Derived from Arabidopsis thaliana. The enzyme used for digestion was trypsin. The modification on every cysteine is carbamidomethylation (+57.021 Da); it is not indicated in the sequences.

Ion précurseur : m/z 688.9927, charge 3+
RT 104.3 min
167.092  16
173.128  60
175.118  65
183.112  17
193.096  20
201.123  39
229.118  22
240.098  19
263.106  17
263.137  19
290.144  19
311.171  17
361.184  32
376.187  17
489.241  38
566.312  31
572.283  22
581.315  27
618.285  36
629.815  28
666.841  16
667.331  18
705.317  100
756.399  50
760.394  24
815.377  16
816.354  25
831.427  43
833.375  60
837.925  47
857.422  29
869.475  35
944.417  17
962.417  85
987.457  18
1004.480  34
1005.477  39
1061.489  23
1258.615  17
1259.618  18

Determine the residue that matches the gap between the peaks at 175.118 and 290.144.
The match is aspartate (D): gap 115.026, residue mass 115.027.

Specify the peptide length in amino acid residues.
Its length is 17 residues.

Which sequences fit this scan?
VTQWNLDFVEQSEQADR
Confidence: very high, 99%
Lower-ranked matches: none

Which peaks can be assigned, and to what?
705.317 is y6; 962.417 is y8; 175.118 is y1; 173.128 is a2; 833.375 is y7; 1005.477 is b8 isotope; 201.123 is b2; 489.241 is y4; 618.285 is y5; 1004.480 is b8; 361.184 is y3; 857.422 is b7; 816.354 is y7-NH3; 1061.489 is y9; 229.118 is int. LD; 290.144 is y2; 987.457 is b8-NH3; 311.171 is b3-H2O; 376.187 is int. LDF; 183.112 is b2-H2O; 944.417 is y8-H2O; 815.377 is y7-H2O

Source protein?
Phospho-2-dehydro-3-deoxyheptonate aldolase 1, chloroplastic (DHS1, P29976), residues 252 to 268; it is shared, with other genes numbering 2.

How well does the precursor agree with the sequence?
The computed m/z is 688.9922; the error is therefore +0.7 ppm.